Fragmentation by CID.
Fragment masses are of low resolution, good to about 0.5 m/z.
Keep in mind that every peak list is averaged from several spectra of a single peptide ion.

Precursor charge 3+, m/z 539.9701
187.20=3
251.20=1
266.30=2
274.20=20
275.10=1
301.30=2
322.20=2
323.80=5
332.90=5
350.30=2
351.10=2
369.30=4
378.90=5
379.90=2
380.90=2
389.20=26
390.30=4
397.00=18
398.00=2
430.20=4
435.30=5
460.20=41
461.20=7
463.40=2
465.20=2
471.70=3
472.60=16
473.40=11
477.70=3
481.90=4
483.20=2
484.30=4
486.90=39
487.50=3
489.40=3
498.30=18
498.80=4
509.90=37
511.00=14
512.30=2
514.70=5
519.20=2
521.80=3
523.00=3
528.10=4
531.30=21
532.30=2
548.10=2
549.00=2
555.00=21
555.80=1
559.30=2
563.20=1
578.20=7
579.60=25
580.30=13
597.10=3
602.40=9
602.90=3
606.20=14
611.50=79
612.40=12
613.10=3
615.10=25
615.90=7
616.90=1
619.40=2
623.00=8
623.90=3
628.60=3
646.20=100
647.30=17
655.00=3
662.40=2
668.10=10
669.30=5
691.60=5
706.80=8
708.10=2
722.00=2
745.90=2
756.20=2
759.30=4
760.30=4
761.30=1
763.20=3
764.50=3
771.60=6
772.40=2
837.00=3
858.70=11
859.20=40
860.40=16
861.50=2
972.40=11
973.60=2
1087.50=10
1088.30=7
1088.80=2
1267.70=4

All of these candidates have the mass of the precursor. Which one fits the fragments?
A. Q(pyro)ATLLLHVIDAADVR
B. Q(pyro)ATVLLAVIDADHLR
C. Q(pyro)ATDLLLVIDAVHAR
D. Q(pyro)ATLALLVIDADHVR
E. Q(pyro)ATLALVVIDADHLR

Q(pyro)ATLLLHVIDAADVR, candidate A. How many b and y ions does each candidate match? 27 for A, 3 for B, 5 for C, 7 for D and 5 for E.

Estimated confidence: firm
Explained peaks:
274.20	y2
389.20	y3
390.30	y3 13C
397.00	b4
398.00	b4 13C
460.20	y4
461.20	y4 13C
486.90	b9²⁺
498.30	y9²⁺
531.30	y5
532.30	y5 13C
555.00	y10²⁺
579.60	b11²⁺
602.40	y11-H2O²⁺
606.20	b6-NH3 or b12-H2O²⁺
611.50	y11²⁺
615.10	b12²⁺
646.20	y6
647.30	y6 13C
668.10	y12²⁺
759.30	y7
859.20	b8
972.40	b9
973.60	b9 13C
1087.50	b10
1088.30	b10 13C